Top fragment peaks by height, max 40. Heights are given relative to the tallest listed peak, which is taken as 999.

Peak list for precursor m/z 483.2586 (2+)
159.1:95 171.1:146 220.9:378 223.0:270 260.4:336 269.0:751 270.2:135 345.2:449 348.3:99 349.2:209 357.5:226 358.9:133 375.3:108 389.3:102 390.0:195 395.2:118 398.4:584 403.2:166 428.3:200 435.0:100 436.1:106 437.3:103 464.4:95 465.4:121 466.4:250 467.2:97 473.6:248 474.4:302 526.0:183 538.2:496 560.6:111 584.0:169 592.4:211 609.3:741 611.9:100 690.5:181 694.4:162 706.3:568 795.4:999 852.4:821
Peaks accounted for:
159.1	immonium W
171.1	b2
260.4	y2
375.3	y3
398.4	y6 2+
428.3	b4
474.4	precursor-H2O 2+
538.2	y4
609.3	y5
706.3	b6
795.4	y6
852.4	y7
Top candidate: IGWAYDLK, 0.95 or LGWAYDLK, 0.05
Modifications: none
Calculated mass: 964.5018 Da
Mass error: +0.9 ppm

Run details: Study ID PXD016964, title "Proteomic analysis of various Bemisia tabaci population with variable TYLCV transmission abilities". The analysed material came from Bemisia tabaci. Experimental condition: material: whole adult insects; medium: cotton seedlings. The peptides come from proteins digested with trypsin. The instrument was LTQ Orbitrap Velos. Fragments were measured at unit resolution, so match them within 0.5 m/z.